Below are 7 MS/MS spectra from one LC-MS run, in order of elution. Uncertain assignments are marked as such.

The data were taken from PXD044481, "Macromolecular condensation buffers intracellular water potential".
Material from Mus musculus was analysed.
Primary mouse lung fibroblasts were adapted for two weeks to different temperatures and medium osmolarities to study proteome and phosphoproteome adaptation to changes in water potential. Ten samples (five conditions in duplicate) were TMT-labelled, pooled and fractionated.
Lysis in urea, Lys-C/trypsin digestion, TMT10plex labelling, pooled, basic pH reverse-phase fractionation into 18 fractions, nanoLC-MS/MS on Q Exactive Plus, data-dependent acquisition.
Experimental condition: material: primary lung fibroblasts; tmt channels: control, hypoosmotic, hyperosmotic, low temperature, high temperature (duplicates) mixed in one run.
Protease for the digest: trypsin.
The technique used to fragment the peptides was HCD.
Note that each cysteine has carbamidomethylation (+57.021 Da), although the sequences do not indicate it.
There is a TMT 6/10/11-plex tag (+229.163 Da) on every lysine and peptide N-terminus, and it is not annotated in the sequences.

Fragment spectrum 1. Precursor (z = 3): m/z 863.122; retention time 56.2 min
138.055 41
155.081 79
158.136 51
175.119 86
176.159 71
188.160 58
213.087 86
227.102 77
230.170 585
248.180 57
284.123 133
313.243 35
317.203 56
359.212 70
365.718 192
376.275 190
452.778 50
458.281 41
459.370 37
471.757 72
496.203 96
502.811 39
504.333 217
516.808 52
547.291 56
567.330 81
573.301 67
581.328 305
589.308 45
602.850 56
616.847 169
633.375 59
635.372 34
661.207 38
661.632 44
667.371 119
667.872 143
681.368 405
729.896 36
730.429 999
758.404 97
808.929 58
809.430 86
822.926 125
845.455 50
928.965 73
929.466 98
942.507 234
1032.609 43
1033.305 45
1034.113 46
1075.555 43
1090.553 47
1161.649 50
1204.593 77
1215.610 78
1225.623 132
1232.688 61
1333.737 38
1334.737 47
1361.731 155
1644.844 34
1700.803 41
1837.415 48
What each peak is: [(376.275, "y_1+ +K"), (504.333, "y_2+ +Q"), (633.375, "y_3+ +E"), (730.429, "y_4+ +P"), (365.718, "y_4++"), (845.455, "y_5+ +D"), (942.507, "y_6+ +P"), (471.757, "y_6++"), (1225.623, "y_9+ +PGE"), (317.203, "b_1+ +S"), (547.291, "b_3+ +TE"), (452.778, "b_4++ +K"), (1032.609, "b_5+ +Q"), (516.808, "b_5++"), (1161.649, "b_6+ +E"), (581.328, "b_6++"), (1232.688, "b_7+ +A"), (616.847, "b_7++"), (1361.731, "b_8+ +E"), (681.368, "b_8++"), (729.896, "b_9++ +P"), (758.404, "b_10++ +G"), (1644.844, "b_11+ +E"), (822.926, "b_11++"), (928.965, "b_13++ +PD"), (1333.737, "a_8+"), (155.081, "PG internal"), (213.087, "PD internal"), (227.102, "EP internal"), (284.123, "EPG internal"), (496.203, "PGEPD internal"), (230.170, "whole tag"), (929.466, "b_13++ 13C"), (1334.737, "a_8+ 13C")]
Best hit: STEKQEAEPGEPDPEQK picked at isotope +1 (confidence 99%)
Modifications: only the fixed ones
Molecular formula: C102[13C]12H183N24[15N]3O40
Monoisotopic mass: 2585.3429 Da

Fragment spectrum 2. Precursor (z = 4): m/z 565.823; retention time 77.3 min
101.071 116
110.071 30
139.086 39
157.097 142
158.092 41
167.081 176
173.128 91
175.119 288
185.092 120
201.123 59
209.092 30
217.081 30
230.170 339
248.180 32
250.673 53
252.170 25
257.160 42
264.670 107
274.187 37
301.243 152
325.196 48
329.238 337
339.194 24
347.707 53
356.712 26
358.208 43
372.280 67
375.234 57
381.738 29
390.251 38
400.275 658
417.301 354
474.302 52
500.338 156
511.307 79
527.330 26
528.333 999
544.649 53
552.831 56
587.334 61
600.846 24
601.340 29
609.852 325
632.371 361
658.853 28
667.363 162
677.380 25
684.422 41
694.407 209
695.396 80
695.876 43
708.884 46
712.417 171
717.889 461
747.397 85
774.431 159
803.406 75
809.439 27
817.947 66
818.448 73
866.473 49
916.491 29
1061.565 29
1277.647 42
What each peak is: [(175.119, "y_1+ +R"), (274.187, "y_2+ +V"), (375.234, "y_3+ +T"), (474.302, "y_4+ +V"), (632.371, "y_6+ +GT"), (747.397, "y_7+ +D"), (552.831, "y_8++ +K"), (609.852, "y_9++ +N"), (667.363, "y_10++ +D"), (717.889, "y_11++ +T"), (774.431, "y_12++ +I"), (817.947, "y_13++ +S"), (866.473, "y_14++ +P"), (329.238, "b_1+ +V"), (400.275, "b_2+ +A"), (528.333, "b_3+ +Q"), (712.417, "b_5+ +PS"), (158.092, "y_1-NH3+"), (257.160, "y_2-NH3+"), (358.208, "y_3-NH3+"), (600.846, "y_9-H2O++"), (601.340, "y_9-NH3++"), (658.853, "y_10-NH3++"), (708.884, "y_11-H2O++"), (809.439, "y_13-NH3++"), (511.307, "b_3-NH3+"), (694.407, "b_5-H2O+"), (695.396, "b_5-NH3+"), (301.243, "a_1+"), (372.280, "a_2+"), (500.338, "a_3+"), (684.422, "a_5+"), (157.097, "PS-CO internal"), (167.081, "PS-H2O internal"), (173.128, "SI-CO internal"), (185.092, "PS internal"), (201.123, "SI internal"), (217.081, "TD internal"), (587.334, "DNK internal"), (101.071, "Imm-Q"), (230.170, "whole tag"), (818.448, "y_13++ 13C")]
Best hit: VAQPSITDNKDGTVTVR picked at isotope +1 (confidence 99%)
Modifications: only the fixed ones
Molecular formula: C91[13C]8H169N25[15N]2O32
Monoisotopic mass: 2258.2636 Da

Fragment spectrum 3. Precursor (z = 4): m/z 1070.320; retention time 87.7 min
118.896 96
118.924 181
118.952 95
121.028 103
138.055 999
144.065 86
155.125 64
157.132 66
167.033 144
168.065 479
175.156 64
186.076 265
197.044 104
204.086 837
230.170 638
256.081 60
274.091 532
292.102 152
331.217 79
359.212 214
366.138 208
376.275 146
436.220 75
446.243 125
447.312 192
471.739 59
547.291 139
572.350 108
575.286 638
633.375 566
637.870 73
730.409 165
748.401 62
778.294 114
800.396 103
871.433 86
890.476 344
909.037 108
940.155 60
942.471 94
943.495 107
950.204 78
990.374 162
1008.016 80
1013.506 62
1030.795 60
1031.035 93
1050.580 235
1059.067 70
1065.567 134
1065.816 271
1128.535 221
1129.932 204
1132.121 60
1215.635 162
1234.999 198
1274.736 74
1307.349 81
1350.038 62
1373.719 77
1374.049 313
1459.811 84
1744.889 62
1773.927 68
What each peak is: [(376.275, "y_1+ +K"), (447.312, "y_2+ +A"), (633.375, "y_4+ +GE"), (748.401, "y_5+ +D"), (890.476, "y_7+ +AA"), (1459.811, "y_10+ +PKD"), (730.409, "y_10++"), (909.037, "y_11++ +K"), (1132.121, "y_15++"), (950.204, "y_18+++ +VKE"), (1050.580, "y_21+++ +ATE"), (1234.999, "y_27+++"), (359.212, "b_1+ +E"), (446.243, "b_2+ +S"), (575.286, "b_3+ +E"), (800.396, "b_5+ +PQ"), (871.433, "b_6+ +A"), (942.471, "b_7+ +A"), (1013.506, "b_8+ +A"), (1128.535, "b_9+ +D"), (943.495, "b_14++"), (1008.016, "b_15++ +E"), (940.155, "b_20+++"), (1129.932, "b_23+++ +PKD"), (1215.635, "b_26+++ +AAD"), (331.217, "a_1+"), (547.291, "a_3+"), (1065.567, "precursor-H2O++++"), (1065.816, "precursor-NH3++++"), (230.170, "whole tag")]
Best hit: ESEPQAAADATEVKESTEEKPKDAADGEAK picked at isotope +1 (confidence 99%)
Modifications: only the fixed ones
Molecular formula: C168[13C]20H307N40[15N]5O66
Monoisotopic mass: 4276.2573 Da

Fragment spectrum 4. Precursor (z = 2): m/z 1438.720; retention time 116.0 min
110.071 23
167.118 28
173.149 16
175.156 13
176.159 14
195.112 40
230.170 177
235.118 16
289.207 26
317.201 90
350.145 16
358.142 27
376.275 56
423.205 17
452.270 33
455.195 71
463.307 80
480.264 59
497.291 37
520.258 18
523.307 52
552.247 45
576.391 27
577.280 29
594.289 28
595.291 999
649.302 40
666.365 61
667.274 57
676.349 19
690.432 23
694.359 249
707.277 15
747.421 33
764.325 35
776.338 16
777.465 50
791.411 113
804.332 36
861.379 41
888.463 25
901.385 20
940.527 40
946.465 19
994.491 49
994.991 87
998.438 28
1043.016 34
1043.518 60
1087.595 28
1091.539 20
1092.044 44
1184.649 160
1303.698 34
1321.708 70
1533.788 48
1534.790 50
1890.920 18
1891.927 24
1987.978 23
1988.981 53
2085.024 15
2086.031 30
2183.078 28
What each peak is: [(376.275, "y_1+ +K"), (463.307, "y_2+ +S"), (576.391, "y_3+ +I"), (690.432, "y_4+ +N"), (777.465, "y_5+ +S"), (940.527, "y_6+ +Y"), (1087.595, "y_7+ +F"), (1184.649, "y_8+ +P"), (1321.708, "y_9+ +H"), (1533.788, "y_11+ +PD"), (1890.920, "y_14+ +PME"), (1987.978, "y_15+ +P"), (994.491, "y_15++"), (2085.024, "y_16+ +P"), (1043.016, "y_16++"), (1091.539, "y_17++ +P"), (317.201, "b_1+ +S"), (480.264, "b_2+ +Y"), (595.291, "b_3+ +D"), (694.359, "b_4+ +V"), (791.411, "b_5+ +P"), (888.463, "b_6+ +P"), (1303.698, "y_9-H2O+"), (577.280, "b_3-H2O+"), (676.349, "b_4-H2O+"), (289.207, "a_1+"), (452.270, "a_2+"), (666.365, "a_4+"), (167.118, "PP-CO internal"), (195.112, "PP internal"), (235.118, "HP internal"), (350.145, "PDH internal"), (358.142, "PME internal"), (423.205, "PPPM internal"), (455.195, "PPME internal"), (520.258, "PPPPM internal"), (552.247, "PPPME internal"), (649.302, "PPPPME internal"), (667.274, "PPMEPD internal"), (707.277, "PMEPDH internal"), (110.071, "Imm-H"), (230.170, "whole tag"), (994.991, "y_15++ 13C"), (1043.518, "y_16++ 13C"), (1092.044, "y_17++ 13C"), (1534.790, "y_11+ 13C"), (1891.927, "y_14+ 13C"), (1988.981, "y_15+ 13C"), (2086.031, "y_16+ 13C")]
Best hit: SYDVPPPPMEPDHPFYSNISK picked at isotope +1 (confidence 99%)
Modifications: only the fixed ones
Molecular formula: C127[13C]8H197N27[15N]2O38S
Monoisotopic mass: 2874.4304 Da

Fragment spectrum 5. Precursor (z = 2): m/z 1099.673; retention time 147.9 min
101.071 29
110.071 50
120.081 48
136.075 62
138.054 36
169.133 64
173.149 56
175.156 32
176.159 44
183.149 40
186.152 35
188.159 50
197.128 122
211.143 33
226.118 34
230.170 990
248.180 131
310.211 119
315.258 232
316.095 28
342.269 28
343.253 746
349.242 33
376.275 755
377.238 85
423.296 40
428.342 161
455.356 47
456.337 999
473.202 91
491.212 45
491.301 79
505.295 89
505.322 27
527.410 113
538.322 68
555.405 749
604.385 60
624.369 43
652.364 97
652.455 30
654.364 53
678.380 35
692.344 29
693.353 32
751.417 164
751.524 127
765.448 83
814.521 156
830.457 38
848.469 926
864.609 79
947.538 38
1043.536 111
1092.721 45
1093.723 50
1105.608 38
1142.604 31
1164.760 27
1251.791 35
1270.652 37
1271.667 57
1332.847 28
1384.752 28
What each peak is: [(376.275, "y_1+ +K"), (491.301, "y_2+ +D"), (654.364, "y_3+ +Y"), (751.417, "y_4+ +P"), (848.469, "y_5+ +P"), (947.538, "y_6+ +V"), (1105.608, "y_8+ +AS"), (343.253, "b_1+ +L"), (456.337, "b_2+ +I"), (555.405, "b_3+ +V"), (652.455, "b_4+ +P"), (751.524, "b_5+ +V"), (864.609, "b_6+ +L"), (1092.721, "b_8+ +LD"), (830.457, "y_5-H2O+"), (315.258, "a_1+"), (428.342, "a_2+"), (527.410, "a_3+"), (169.133, "VP-CO internal"), (197.128, "VP internal"), (310.211, "IVP internal"), (423.296, "PVLL internal"), (473.202, "PPYD internal"), (538.322, "PVLLD internal"), (136.075, "Imm-Y"), (230.170, "whole tag"), (1093.723, "b_8+ 13C")]
Best hit: LIVPVLLDASVPPYDK picked at isotope +1 (confidence 90%)
Modifications: only the fixed ones
Molecular formula: C99[13C]8H175N19[15N]2O27
Monoisotopic mass: 2196.3175 Da

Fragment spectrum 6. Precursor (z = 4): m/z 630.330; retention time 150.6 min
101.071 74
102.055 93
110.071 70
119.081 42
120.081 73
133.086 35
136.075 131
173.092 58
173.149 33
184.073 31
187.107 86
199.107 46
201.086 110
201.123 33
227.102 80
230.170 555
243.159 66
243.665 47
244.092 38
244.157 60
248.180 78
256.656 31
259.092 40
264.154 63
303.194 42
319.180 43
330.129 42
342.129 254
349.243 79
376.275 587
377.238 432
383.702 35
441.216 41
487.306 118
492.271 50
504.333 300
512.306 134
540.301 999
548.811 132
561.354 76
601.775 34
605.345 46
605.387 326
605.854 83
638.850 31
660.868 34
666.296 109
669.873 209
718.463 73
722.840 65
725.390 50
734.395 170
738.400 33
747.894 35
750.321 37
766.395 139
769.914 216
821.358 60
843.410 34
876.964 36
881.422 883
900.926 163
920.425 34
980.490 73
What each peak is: nothing assigned
Best hit: unidentified

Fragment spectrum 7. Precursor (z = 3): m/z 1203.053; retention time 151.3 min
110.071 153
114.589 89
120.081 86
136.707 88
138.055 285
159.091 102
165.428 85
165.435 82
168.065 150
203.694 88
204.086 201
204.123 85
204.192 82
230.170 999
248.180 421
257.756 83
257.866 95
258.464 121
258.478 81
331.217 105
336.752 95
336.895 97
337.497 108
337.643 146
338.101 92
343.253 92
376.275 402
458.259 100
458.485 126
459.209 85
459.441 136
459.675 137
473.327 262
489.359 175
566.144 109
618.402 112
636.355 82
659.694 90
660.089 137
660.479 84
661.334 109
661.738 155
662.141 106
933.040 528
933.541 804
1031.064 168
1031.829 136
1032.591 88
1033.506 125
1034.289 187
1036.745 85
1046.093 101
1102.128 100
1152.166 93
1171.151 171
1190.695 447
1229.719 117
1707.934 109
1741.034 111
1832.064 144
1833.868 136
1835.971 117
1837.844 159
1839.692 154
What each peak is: [(376.275, "y_1+ +K"), (489.359, "y_2+ +L"), (618.402, "y_3+ +E"), (1190.695, "y_9+"), (1741.034, "y_15+"), (343.253, "b_1+ +I"), (1229.719, "b_6+"), (933.040, "b_9++ +KYD"), (1102.128, "b_13++"), (636.355, "DKY internal"), (120.081, "Imm-F"), (159.091, "Imm-W"), (230.170, "whole tag"), (933.541, "b_9++ 13C")]
Best hit: IKEWVDKYDPGALVIPFSGALELK picked at isotope +2 (confidence 90%)
Modifications: only the fixed ones
Molecular formula: C160[13C]16H278N32[15N]4O43
Monoisotopic mass: 3604.1092 Da